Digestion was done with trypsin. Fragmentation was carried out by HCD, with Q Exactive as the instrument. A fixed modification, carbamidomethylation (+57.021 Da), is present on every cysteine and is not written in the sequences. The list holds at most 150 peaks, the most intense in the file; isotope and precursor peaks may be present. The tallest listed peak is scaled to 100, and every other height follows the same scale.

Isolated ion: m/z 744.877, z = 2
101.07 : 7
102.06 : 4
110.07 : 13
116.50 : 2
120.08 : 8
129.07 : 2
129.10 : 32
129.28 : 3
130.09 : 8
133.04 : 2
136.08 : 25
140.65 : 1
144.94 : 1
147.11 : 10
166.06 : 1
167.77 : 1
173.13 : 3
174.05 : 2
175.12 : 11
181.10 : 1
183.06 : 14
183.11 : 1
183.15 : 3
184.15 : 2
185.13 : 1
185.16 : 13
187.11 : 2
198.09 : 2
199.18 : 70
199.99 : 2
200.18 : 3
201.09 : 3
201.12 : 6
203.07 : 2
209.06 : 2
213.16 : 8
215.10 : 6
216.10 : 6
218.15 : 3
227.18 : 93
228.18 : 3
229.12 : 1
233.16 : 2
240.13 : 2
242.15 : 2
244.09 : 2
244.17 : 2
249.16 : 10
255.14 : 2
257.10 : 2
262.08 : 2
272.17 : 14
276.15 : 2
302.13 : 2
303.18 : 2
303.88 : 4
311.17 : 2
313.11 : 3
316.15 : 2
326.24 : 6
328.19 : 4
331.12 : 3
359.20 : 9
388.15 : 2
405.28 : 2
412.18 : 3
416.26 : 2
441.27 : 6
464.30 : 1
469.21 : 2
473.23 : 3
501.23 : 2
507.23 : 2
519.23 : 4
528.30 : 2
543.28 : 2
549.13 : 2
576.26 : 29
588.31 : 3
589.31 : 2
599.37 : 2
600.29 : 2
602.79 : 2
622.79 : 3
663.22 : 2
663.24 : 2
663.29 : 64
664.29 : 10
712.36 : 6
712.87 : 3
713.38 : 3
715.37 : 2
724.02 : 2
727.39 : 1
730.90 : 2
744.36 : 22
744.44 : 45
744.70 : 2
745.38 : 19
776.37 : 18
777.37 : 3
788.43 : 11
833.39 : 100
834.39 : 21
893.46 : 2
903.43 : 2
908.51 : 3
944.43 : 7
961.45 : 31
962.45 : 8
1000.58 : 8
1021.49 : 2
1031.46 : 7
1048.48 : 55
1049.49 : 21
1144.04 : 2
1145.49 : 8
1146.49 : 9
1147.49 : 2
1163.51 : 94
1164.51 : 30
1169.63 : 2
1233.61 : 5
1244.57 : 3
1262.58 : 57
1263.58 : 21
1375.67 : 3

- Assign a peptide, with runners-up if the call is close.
  1) LLVDSQGLSGCSPR (confidence 0.99)

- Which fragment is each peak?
  101.07: immonium Q
133.04: immonium C(cam)
173.13: internal-LS-CO
175.12: y(1)
183.11: internal-LS-H2O
185.16: internal-LV-CO
187.11: internal-VD-CO
198.09: internal-SQ-H2O
199.18: a(2)
200.18: a(2) isotope
201.12: internal-LS
203.07: internal-DS
213.16: internal-LV
215.10: internal-VD
216.10: internal-SQ
227.18: b(2)
228.18: b(2) isotope
255.14: y(2)-NH3
272.17: y(2)
302.13: internal-VDS
313.11: internal-DSQ-H2O
326.24: b(3)
328.19: internal-LVD
331.12: internal-DSQ
359.20: y(3)
388.15: internal-DSQG
441.27: b(4)
501.23: y(4)-H2O
519.23: y(4)
528.30: b(5)
576.26: y(5)
622.79: y(12)-H2O++
663.29: y(6)
664.29: y(6) isotope
776.37: y(7)
777.37: y(7) isotope
833.39: y(8)
834.39: y(8) isotope
944.43: y(9)-NH3
961.45: y(9)
962.45: y(9) isotope
1031.46: y(10)-NH3
1048.48: y(10)
1049.49: y(10) isotope
1145.49: y(11)-H2O
1146.49: y(11)-NH3
1147.49: y(11)-NH3 isotope
1163.51: y(11)
1164.51: y(11) isotope
1244.57: y(12)-H2O
1262.58: y(12)
1263.58: y(12) isotope
1375.67: y(13)

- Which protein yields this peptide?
  SAM and SH3 domain-containing protein 1 (SASH1, O94885), residues 710 to 723.

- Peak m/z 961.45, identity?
  Ion: y(9). m/z: 961.45. Corresponds to the last 9 residues (QGLSGCSPR), charge 1+.